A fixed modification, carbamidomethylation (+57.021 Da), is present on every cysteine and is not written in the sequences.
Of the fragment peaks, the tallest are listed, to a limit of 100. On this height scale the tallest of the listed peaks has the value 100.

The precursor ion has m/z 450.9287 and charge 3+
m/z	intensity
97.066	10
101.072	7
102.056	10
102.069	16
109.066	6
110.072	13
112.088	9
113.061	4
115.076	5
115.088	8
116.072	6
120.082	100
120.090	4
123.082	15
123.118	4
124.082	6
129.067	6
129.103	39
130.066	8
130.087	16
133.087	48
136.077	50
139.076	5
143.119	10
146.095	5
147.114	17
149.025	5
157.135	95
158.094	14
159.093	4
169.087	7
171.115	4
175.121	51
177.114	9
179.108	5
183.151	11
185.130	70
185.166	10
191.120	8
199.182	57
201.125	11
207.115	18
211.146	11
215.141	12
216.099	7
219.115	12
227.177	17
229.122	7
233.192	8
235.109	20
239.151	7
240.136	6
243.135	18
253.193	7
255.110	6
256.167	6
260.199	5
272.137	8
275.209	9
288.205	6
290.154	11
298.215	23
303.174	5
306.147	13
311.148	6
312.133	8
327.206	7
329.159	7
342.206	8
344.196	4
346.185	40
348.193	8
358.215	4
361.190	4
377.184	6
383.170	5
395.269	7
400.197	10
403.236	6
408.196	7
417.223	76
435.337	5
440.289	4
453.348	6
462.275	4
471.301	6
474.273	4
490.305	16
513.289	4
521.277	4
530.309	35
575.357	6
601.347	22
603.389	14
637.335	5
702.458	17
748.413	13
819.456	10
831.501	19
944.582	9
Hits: {"ALLAYAFALAGNR": 0.99}
Molecular formula: C63H99N17O16
Calculated monoisotopic mass: 1349.7456 Da
Precursor mass error: +13.8 ppm
Bond coverage: 9 of 12
Residues the ladder does not order: A1-L2, A4-Y5, G11-N12
Interpreted peaks:
y1	175.121
y3	346.185
y4	417.223
y5	530.309
y6	601.347
y7	748.413
y8	819.456
b2	185.130
b3	298.215
y1-NH3	158.094
y2-NH3	272.137
y3-NH3	329.159
y4-NH3	400.197
a2	157.135
int. AG-CO	101.072
int. AG	129.067
int. AF-CO	191.120
int. LL-CO	199.182
int. AY-CO	207.115
int. AF	219.115
int. LL	227.177
int. AY	235.109
int. ALA	256.167
int. AFA	290.154
int. AYA	306.147
int. LAY	348.193
int. AFAL	403.236
imm. R-NH3	112.088
imm. F	120.082
imm. Y	136.077

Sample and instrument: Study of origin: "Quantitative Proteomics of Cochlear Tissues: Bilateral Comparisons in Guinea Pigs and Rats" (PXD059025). Species listed for the study: Rattus norvegicus and Cavia porcellus. Sample conditions: run type: fraction series; material: cochlea (whole tissue); health: healthy; extract: SDS-PAGE in-gel trypsin digest; fraction: gel slice 2. Cleaved with trypsin. Setup: Q Exactive, HCD.